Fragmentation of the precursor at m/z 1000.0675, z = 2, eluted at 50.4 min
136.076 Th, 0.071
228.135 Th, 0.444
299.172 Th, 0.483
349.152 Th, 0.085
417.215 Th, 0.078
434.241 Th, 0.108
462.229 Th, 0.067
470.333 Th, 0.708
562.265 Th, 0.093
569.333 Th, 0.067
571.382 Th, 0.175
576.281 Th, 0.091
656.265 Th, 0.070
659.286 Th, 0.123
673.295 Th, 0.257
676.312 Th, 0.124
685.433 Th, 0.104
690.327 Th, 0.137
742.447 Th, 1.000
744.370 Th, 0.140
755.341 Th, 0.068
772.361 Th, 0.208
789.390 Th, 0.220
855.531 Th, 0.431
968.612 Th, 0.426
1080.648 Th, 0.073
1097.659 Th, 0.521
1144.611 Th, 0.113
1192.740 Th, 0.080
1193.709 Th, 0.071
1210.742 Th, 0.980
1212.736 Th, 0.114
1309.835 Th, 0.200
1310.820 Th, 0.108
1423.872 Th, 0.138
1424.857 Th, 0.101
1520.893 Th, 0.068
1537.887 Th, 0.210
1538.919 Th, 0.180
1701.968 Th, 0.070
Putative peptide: INAYNNVLELIGNTPLIK [99%]
Calculated mass: 1998.1150 Da
Precursor mass error: +2.7 ppm
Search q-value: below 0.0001
Observed mass: 1998.120 Da
Order not shown by the fragments: I1-N2, P15-K18
Explained peaks: y7 (742.447), y11 (1210.742), y4 (470.333), y10 (1097.659), b3 (299.172), b2 (228.135), y8 (855.531), y9 (968.612), b6-17 (673.295), b7 (789.390), y14 (1537.887), b7-17 (772.361), y5 (571.382), y13 (1423.872), b6 (690.327), b10 (1144.611), a4 (434.241), y6 (685.433), b5 (576.281), internal NAY (349.152), y11-18 (1192.740), y10-17 (1080.648), y11-17 (1193.709), Imm-Y (136.076), y14-17 (1520.893), b4 (462.229)

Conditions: Species in the dataset: Cellulophaga lytica and Pseudosulfitobacter pseudonitzschiae. Experimental condition: material: cells from agar colonies; medium: RMAR agar (1.2% agar). Cleaved with trypsin. MS instrument: Orbitrap Exploris 480 | fragmentation: HCD.